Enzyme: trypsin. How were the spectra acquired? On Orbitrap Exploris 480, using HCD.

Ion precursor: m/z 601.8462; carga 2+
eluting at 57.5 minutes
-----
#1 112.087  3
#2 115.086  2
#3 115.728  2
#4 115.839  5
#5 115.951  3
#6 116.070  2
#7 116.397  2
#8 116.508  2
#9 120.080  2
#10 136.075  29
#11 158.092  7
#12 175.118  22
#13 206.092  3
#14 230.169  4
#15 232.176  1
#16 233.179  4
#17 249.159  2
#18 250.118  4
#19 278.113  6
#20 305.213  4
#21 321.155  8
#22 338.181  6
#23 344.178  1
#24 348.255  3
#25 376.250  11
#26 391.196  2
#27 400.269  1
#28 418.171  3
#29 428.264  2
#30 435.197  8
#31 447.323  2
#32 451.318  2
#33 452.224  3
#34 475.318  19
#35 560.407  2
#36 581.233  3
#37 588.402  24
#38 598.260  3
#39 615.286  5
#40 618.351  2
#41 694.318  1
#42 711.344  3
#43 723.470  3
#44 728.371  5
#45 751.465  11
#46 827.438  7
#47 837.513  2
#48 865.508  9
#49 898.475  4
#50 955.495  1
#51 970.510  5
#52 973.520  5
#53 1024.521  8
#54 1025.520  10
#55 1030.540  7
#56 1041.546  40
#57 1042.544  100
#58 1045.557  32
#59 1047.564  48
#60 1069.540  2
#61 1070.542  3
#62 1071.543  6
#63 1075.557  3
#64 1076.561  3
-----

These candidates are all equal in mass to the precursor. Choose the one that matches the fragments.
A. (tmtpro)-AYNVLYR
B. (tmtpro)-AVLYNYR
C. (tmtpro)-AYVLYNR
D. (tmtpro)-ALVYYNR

Candidate B: (tmtpro)-AVLYNYR.

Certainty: 99%
Fragment assignments: imm R-NH3 at 112.087; imm Y at 136.075; y1-NH3 at 158.092; y1 at 175.118; cleaved tag at 305.213; y2-NH3 at 321.155; y2 at 338.181; a1 at 348.255; b1 at 376.250; int. LYN at 391.196; y3-NH3 at 435.197; a2 at 447.323; y3 at 452.224; b2 at 475.318; a3 at 560.407; b3 at 588.402; y4-NH3 at 598.260; y4 at 615.286; y5-NH3 at 711.344; a4 at 723.470; y5 at 728.371; b4 at 751.465; y6 at 827.438; a5 at 837.513; b5 at 865.508